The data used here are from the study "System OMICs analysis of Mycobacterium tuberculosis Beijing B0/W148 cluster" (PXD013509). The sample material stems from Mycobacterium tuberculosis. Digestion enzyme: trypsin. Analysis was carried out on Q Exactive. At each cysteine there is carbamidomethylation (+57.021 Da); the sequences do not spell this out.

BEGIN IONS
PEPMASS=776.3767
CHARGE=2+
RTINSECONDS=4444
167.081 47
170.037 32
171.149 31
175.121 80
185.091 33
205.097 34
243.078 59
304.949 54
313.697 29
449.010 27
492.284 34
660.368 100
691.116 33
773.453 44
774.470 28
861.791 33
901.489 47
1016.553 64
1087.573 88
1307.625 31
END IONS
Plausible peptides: {"EMGFADQLSAVIDR": "high"}
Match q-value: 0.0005
Taxon: Mycobacterium tuberculosis
Neutral mass: 1550.739 Da
Residues the ladder does not order: E1-F4, D6-Q7, S9-D13
Matched peaks: 175.121 is y1 | 205.097 is internal-GF | 243.078 is b2-H2O | 660.368 is y6 | 773.453 is y7 | 1016.553 is y9 | 1087.573 is y10